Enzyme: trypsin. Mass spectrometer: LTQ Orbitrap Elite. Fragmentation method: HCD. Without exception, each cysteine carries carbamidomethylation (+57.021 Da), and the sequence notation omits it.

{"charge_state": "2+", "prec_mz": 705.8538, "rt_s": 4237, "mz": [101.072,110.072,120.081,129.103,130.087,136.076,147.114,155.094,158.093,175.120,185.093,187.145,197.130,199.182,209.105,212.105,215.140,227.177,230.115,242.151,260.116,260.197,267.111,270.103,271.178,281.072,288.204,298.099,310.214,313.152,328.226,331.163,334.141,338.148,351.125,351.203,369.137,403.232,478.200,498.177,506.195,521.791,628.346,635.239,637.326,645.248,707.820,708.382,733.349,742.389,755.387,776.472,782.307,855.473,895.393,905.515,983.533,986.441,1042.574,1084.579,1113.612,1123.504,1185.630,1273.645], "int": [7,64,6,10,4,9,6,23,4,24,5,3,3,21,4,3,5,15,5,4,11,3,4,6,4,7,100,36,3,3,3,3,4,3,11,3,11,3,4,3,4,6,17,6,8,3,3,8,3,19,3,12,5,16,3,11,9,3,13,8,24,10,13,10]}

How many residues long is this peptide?
11 residues.

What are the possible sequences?
1. HCAHEFILDLR	0.99

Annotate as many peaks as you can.
ion	m/z
y2+	288.204
imm(H)	110.072
b2+	298.099
y1+	175.120
y9+	1113.612
internal IL-CO	199.182
internal IL	227.177
y8+	1042.574
y6+	776.472
b3+	369.137
b3-H2O+	351.125
y7+	905.515
y10+	1273.645
b9+	1123.504
y10++	637.326
a2+	270.103
b5+	635.239
y8++	521.791
imm(F)	120.081
b6+	782.307
y2-NH3+	271.178
b4+	506.195
a4+	478.200
internal HE	267.111
y1-NH3+	158.093
internal AH	209.105
internal CAHE	498.177
internal AHE	338.148
y3+	403.232
b7+	895.393

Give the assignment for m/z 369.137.
mz=369.137; ion=b3+; description=the first 3 residues (HCA), charge 1+

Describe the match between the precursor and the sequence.
m/z (calc) = 705.8510; error = +4.0 ppm.

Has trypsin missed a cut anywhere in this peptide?
None present.

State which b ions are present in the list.
b2, b3, b4, b5, b6, b7 and b9.